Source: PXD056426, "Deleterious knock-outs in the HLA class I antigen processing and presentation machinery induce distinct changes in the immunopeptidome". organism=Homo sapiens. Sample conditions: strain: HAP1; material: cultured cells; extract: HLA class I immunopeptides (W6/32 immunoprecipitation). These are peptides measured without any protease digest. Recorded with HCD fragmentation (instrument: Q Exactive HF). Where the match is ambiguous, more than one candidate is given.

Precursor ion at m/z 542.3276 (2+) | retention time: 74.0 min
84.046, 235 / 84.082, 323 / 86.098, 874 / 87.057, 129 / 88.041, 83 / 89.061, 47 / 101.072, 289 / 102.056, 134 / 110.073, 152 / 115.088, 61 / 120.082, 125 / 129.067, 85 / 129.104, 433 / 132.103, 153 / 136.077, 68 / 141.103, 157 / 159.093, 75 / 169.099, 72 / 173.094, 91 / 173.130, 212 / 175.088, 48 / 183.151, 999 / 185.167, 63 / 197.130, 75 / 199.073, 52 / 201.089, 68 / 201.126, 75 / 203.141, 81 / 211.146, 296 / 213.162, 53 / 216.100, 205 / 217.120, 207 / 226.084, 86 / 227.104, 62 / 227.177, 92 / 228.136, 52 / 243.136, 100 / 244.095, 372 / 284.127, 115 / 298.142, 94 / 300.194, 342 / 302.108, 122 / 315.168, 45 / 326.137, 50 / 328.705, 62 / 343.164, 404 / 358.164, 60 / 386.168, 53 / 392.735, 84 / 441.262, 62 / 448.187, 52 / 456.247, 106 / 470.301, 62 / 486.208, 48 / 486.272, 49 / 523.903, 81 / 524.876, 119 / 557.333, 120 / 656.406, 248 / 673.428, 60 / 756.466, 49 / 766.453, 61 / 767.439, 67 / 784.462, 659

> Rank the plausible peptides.
  KLLDSVQPIA, probability 99%

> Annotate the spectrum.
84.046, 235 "imm(Q-NH3)" / 84.082, 323 "imm(K-NH3)" / 86.098, 874 "imm(L/I)" / 87.057, 129 "?" / 88.041, 83 "imm(D)" / 89.061, 47 "?" / 101.072, 289 "imm(Q)" / 102.056, 134 "?" / 110.073, 152 "?" / 115.088, 61 "?" / 120.082, 125 "?" / 129.067, 85 "?" / 129.104, 433 "?" / 132.103, 153 "?" / 136.077, 68 "?" / 141.103, 157 "?" / 159.093, 75 "?" / 169.099, 72 "?" / 173.094, 91 "?" / 173.130, 212 "?" / 175.088, 48 "?" / 183.151, 999 "?" / 185.167, 63 "?" / 197.130, 75 "?" / 199.073, 52 "?" / 201.089, 68 "?" / 201.126, 75 "?" / 203.141, 81 "y2" / 211.146, 296 "?" / 213.162, 53 "?" / 216.100, 205 "?" / 217.120, 207 "?" / 226.084, 86 "?" / 227.104, 62 "?" / 227.177, 92 "?" / 228.136, 52 "?" / 243.136, 100 "?" / 244.095, 372 "?" / 284.127, 115 "?" / 298.142, 94 "?" / 300.194, 342 "y3" / 302.108, 122 "?" / 315.168, 45 "internal SVQ" / 326.137, 50 "?" / 328.705, 62 "b6 2+" / 343.164, 404 "?" / 358.164, 60 "?" / 386.168, 53 "?" / 392.735, 84 "b7 2+" / 441.262, 62 "b8 2+" / 448.187, 52 "?" / 456.247, 106 "?" / 470.301, 62 "b4" / 486.208, 48 "?" / 486.272, 49 "?" / 523.903, 81 "?" / 524.876, 119 "?" / 557.333, 120 "b5" / 656.406, 248 "b6" / 673.428, 60 "?" / 756.466, 49 "a7" / 766.453, 61 "b7-H2O" / 767.439, 67 "b7-NH3" / 784.462, 659 "b7"

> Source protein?
Androgen receptor (AR, P10275), residues 862 to 871.

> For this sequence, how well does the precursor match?
Error in ppm: +6.5 (calculated m/z 542.3241).